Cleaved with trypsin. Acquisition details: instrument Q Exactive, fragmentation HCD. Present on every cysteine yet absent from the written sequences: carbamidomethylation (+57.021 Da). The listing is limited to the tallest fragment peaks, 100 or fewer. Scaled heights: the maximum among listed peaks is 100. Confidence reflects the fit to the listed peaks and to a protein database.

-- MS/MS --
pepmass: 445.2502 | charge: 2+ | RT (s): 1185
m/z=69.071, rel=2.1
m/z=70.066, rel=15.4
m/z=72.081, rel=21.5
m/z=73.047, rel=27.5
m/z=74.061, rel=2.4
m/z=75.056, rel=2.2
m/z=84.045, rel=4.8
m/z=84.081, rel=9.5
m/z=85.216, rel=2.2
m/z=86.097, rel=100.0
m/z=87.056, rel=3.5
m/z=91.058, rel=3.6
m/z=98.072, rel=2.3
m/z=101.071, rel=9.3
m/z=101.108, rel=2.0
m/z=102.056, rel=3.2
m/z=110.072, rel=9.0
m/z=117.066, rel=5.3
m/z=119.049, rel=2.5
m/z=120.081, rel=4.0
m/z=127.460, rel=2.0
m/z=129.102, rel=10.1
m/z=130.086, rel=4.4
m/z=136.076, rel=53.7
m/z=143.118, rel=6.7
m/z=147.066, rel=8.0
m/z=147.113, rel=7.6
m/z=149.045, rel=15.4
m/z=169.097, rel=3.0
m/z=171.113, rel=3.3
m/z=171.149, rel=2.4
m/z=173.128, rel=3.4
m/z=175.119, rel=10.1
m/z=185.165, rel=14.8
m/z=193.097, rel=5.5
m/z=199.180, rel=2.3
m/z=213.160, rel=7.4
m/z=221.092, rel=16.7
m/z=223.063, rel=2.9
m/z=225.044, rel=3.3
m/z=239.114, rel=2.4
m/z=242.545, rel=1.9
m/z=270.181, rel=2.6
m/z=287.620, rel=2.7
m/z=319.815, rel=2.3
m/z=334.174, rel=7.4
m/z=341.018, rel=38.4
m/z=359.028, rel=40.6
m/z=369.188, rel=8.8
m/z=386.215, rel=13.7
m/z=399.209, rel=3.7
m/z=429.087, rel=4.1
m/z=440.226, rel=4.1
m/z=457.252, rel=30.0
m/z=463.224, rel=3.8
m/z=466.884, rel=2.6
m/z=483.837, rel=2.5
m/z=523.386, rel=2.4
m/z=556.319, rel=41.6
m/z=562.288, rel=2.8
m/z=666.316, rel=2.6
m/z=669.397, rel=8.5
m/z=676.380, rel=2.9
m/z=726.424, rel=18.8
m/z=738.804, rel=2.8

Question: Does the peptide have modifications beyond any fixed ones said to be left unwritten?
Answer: No reportable modification.

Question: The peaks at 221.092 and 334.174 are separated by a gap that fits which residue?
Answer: The gap is 113.082, which matches leucine or isoleucine (L/I), residue mass 113.084.

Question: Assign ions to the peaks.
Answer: [(70.066, "P immonium"), (72.081, "V immonium"), (86.097, "L/I immonium"), (87.056, "N immonium"), (136.076, "Y immonium"), (143.118, "int. GI-CO"), (169.097, "int. AP"), (171.113, "int. GI"), (175.119, "y1"), (185.165, "int. IV-CO"), (193.097, "a2"), (213.160, "int. IV"), (221.092, "b2"), (270.181, "int. GIV"), (334.174, "b3"), (369.188, "y3-NH3"), (386.215, "y3"), (440.226, "y4-NH3"), (457.252, "y4"), (556.319, "y5"), (669.397, "y6"), (726.424, "y7")]

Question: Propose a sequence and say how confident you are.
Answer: YGIVAPNR [firm]

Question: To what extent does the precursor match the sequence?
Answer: m/z (calc) = 445.2482; error = +4.6 ppm.